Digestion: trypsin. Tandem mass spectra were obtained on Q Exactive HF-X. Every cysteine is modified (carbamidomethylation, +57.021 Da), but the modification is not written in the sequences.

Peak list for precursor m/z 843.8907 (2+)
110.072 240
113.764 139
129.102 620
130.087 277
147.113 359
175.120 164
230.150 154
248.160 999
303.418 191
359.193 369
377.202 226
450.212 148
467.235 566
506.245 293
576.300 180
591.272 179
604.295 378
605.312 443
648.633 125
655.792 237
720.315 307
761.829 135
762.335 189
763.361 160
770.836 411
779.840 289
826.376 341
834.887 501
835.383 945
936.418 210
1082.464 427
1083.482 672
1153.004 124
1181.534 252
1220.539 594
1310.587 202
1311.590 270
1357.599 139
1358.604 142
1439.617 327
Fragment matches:
y2: 248.160
prec-NH3++: 835.383
y9: 1083.482
y1-H2O: 129.102
y10: 1220.539
b4: 467.235
prec-H2O++: 834.887
y5: 605.312
b9: 1082.464
b13++: 770.836
b5: 604.295
y3-H2O: 359.193
y1: 147.113
b12: 1439.617
b12++: 720.315
y4: 506.245
y13++: 779.840
y1-NH3: 130.087
b11 M+1: 1311.590
b10: 1181.534
imm. H: 110.072
b11++: 655.792
y3: 377.202
y8: 936.418
b11: 1310.587
b13-H2O++ M+1: 762.335
a5: 576.300
b10++: 591.272
y2-H2O: 230.150
b4-NH3: 450.212
y11 M+1: 1358.604
y11: 1357.599
b13-H2O++: 761.829
Interpretation: KSNHHFESDVEETK - near certain, 99%
Formula: C71H107N21O27
Mass error: +1.4 ppm
Backbone bonds with an ion: 10 of 13
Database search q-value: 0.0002